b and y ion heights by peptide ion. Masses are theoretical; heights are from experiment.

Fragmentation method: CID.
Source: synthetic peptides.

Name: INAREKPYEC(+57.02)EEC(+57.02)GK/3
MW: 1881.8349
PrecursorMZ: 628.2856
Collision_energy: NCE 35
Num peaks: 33
204.134 7 y2
228.134 5 b2
356.709 1 b6++
364.165 31 y3
391.644 7 y6++
405.235 8 b7++
455.272 12 b4
456.165 5 y7++
486.767 13 b8++
493.208 20 y4
537.697 7 y8++
551.288 23 b9++
584.315 21 b5
586.223 100 y9++
622.250 45 y5
631.303 3 b10++
650.271 11 y10++
695.825 20 b11++
712.410 96 b6
714.792 7 y11++
760.346 48 b12++
782.281 92 y6
792.843 3 y12++
809.463 3 b7
828.361 41 y13++
840.361 17 b13++
868.872 21 b14++
885.383 49 y14++
911.323 61 y7
972.526 7 b8
1074.387 21 y8
1101.569 7 b9
1171.439 19 y9

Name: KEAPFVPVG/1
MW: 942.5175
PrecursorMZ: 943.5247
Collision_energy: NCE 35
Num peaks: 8
272.160 2 y3
329.182 2 b3
573.303 2 b5
615.350 9 y6
672.372 100 b6
686.387 5 y7
769.424 2 b7
868.493 11 b8

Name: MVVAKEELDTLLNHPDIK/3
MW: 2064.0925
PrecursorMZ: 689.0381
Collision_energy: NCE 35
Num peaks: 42
231.116 4 b2
260.197 18 y2
330.185 3 b3
362.193 2 y6++
375.224 3 y3
394.205 3 b7++
401.222 2 b4
418.735 2 y7++
472.277 9 y4
475.277 1 y8++
508.260 2 b9++
525.801 12 y9++
529.317 2 b5
558.784 4 b10++
583.314 24 y10++
609.336 5 y5
615.326 4 b11++
639.856 4 y11++
658.359 9 b6
671.868 12 b12++
704.378 2 y12++
723.378 9 y6
728.889 1 b13++
768.899 5 y13++
787.402 4 b7
797.419 11 b14++
832.946 4 y14++
836.462 10 y7
845.945 3 b15++
868.465 15 y15++
900.486 4 b8
903.459 100 b16++
917.999 28 y16++
949.547 3 y8
960.001 5 b17++
967.533 4 y17++
1015.513 8 b9
1050.594 6 y9
1116.561 3 b10
1165.621 2 y10
1229.645 2 b11
1342.729 1 b12

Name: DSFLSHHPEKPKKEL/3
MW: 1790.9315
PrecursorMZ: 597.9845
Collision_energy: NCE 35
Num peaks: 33
203.066 3 b2
259.171 2 y4++
261.145 2 y2
344.158 5 b6++
350.135 7 b3
371.745 6 y6++
389.239 6 y3
436.266 2 y7++
461.214 3 b8++
463.219 8 b4
484.792 48 y8++
517.334 7 y4
525.736 9 b9++
550.251 10 b5
553.322 22 y9++
589.783 100 b10++
614.387 8 y5
621.851 15 y10++
638.309 3 b11++
665.367 68 y11++
687.310 6 b6
702.357 12 b12++
721.909 39 y12++
742.482 7 y6
766.404 28 b13++
795.444 48 y13++
824.369 14 b7
830.926 11 b14++
838.960 6 y14++
871.525 2 y7
968.578 14 y8
1050.464 2 b9
1105.636 3 y9